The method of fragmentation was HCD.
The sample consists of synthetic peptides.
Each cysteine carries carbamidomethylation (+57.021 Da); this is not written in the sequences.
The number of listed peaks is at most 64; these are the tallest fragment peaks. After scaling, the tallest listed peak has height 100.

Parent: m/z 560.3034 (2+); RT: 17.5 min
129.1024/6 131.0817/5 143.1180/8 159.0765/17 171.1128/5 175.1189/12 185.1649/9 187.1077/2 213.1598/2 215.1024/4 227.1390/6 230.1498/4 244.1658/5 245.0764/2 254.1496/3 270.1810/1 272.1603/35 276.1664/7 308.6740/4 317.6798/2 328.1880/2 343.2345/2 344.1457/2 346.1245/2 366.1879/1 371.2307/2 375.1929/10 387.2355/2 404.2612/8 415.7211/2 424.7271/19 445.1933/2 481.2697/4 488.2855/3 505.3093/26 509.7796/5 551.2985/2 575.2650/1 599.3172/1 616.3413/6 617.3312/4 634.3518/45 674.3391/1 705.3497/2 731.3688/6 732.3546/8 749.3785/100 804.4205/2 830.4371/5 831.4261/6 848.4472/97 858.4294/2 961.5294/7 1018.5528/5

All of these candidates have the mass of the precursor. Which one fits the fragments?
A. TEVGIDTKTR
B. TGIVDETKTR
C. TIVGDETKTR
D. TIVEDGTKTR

Candidate B.

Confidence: near certain, 99%
What each peak is:
175.1189 → y1
276.1664 → y2
404.2612 → y3
505.3093 → y4
634.3518 → y5
317.6798 → y5++
749.3785 → y6
375.1929 → y6++
848.4472 → y7
424.7271 → y7++
961.5294 → y8
481.2697 → y8++
1018.5528 → y9
509.7796 → y9++
159.0765 → b2
272.1603 → b3
371.2307 → b4
387.2355 → y3-NH3
488.2855 → y4-NH3
616.3413 → y5-H2O
617.3312 → y5-NH3
308.6740 → y5-H2O++
731.3688 → y6-H2O
732.3546 → y6-NH3
366.1879 → y6-H2O++
830.4371 → y7-H2O
831.4261 → y7-NH3
415.7211 → y7-H2O++
254.1496 → b3-H2O
131.0817 → a2
244.1658 → a3
343.2345 → a4
551.2985 → precursor-H2O++
143.1180 → internal GI-CO
171.1128 → internal GI
185.1649 → internal IV-CO
187.1077 → internal VD-CO
213.1598 → internal IV
215.1024 → internal VD
230.1498 → internal TK
245.0764 → internal DE
270.1810 → internal GIV
328.1880 → internal IVD
344.1457 → internal VDE
346.1245 → internal DET
445.1933 → internal VDET